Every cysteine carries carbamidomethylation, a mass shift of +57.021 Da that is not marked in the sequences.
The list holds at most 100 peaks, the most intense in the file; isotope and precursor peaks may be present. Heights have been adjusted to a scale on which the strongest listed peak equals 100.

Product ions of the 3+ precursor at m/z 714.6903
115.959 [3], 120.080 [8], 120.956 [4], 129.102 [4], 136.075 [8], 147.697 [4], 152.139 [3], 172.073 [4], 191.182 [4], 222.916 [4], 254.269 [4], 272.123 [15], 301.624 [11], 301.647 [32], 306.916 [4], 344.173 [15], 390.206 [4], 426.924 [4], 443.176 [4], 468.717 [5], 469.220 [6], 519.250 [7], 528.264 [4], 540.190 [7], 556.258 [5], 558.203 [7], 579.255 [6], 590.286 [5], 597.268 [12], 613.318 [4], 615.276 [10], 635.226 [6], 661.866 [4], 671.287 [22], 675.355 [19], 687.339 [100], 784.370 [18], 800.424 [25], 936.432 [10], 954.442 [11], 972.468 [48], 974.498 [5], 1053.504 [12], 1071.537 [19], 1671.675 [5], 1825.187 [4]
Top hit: DPDTEILSTVVGDLPAETGGR
Estimated confidence: high, 99%
Precursor error: +0.1 ppm
Share of listed intensity explained: 49%
Bonds covered: 8 of 20
From protein: Coagulation factor VII-like (LOC121393819, A0A1L8GAX6)
Residues: 323-343
Species: Xenopus laevis
Measured neutral mass: 2141.049 Da
Order not shown by the fragments: D1-E5, S8-D13, T18-R21
Assignments:
687.34	y_7
800.42	y_8
671.29	b_6
784.37	b_7
344.17	y_7(2+)
272.12	internal-VGD
1053.50	b_10-H2O
954.44	b_9-H2O
558.20	b_5
519.25	y_5
540.19	b_5-H2O
590.29	y_6
556.26	internal-PDTEI
443.18	internal-PDTE
390.21	y_4

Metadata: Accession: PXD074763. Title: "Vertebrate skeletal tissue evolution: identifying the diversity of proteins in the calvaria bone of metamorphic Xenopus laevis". The material is from Xenopus laevis. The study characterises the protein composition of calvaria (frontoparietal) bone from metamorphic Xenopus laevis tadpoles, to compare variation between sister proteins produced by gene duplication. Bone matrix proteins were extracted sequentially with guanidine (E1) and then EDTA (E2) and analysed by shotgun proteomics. Conditions of this sample: material: calvaria bone (frontoparietal); time: stage NF60 (metamorphic tadpole). Proteolysis was carried out with trypsin. Recorded on Q Exactive HF-X. These are deconvoluted peaks, so an ion of higher charge, the precursor included, can appear at its 1+ m/z.